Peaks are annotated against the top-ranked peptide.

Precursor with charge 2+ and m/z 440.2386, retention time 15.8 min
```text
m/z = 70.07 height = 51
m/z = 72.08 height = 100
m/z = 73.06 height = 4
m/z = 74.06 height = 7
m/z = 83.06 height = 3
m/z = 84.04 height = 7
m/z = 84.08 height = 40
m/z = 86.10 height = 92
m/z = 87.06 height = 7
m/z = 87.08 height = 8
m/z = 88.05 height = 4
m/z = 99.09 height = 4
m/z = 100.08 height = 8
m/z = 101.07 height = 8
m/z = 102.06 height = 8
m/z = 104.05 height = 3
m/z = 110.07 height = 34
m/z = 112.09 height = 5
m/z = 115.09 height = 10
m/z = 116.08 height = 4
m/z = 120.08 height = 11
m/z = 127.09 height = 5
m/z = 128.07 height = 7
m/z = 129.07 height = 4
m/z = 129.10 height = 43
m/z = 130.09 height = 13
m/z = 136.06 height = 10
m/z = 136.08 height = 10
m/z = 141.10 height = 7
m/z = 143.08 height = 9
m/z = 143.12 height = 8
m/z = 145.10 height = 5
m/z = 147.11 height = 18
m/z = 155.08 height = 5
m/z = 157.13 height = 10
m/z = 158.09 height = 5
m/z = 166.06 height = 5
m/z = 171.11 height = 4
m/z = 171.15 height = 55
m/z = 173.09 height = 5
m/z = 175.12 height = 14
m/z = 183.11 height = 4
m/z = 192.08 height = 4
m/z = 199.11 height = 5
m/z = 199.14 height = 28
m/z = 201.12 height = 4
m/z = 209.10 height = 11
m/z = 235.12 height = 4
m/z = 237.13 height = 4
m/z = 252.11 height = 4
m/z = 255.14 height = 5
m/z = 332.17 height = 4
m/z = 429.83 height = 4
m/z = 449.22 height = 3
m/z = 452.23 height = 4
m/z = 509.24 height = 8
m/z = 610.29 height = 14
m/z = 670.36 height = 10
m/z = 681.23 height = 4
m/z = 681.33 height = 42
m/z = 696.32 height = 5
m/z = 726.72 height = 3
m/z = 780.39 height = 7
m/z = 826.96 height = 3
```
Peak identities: {"y1 +R": 175.12, "y4 +GYG": 452.23, "y5 +G": 509.24, "y6 +T": 610.29, "y7 +A": 681.33, "b2 +VV": 199.14, "y1-17": 158.09, "y7-18^2": 332.17, "a2": 171.15, "immonium V": 72.08, "immonium T": 74.06, "immonium R-17": 112.09, "immonium Y": 136.08}
Proposed sequence: VVATGGYGR (99%)
PTMs: none | Theoretical neutral mass: 878.4610 Da | Mass error: +1.9 ppm | Explained intensity: 35% | Bond coverage: 5 of 8 | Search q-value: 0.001 | From protein: Type III pantothenate kinase (coaX, E6MGL4) | Neutral mass: 878.463 Da | Residues whose order the peaks leave open: G6-G8

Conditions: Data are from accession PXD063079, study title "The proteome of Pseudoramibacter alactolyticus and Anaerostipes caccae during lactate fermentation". Species in the dataset: Anaerostipes caccae and Pseudoramibacter alactolyticus. Sample details: material: cells; time: mid-exponential phase. Proteolysis was carried out with trypsin. Which instrument and fragmentation? Q Exactive and HCD.